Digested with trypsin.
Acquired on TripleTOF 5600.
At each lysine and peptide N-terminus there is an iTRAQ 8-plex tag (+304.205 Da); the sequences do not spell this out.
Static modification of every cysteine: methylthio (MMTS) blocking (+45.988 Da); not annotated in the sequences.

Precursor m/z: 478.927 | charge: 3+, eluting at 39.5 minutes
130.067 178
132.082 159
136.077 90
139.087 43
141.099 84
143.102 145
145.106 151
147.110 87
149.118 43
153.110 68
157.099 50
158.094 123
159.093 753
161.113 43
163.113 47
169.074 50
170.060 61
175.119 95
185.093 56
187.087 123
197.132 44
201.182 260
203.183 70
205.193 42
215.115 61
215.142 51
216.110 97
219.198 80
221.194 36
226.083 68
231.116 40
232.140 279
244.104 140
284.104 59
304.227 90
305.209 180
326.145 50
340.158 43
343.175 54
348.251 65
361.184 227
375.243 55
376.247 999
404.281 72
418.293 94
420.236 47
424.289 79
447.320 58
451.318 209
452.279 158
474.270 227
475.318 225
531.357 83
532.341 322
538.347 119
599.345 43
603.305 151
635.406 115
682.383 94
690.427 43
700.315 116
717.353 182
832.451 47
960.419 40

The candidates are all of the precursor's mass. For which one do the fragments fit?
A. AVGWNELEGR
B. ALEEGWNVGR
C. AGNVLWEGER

A, AVGWNELEGR. The matched b and y ions number 10 for A, 3 for B and 3 for C.

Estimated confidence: 0.99
Peaks accounted for:
- 175.119: y1
- 232.140: y2
- 361.184: y3
- 474.270: y4
- 603.305: y5
- 717.353: y6
- 376.247: b1
- 475.318: b2
- 532.341: b3
- 832.451: b5
- 158.094: y1-17
- 215.115: y2-17
- 343.175: y3-18
- 348.251: a1
- 447.320: a2
- 159.093: imm(W)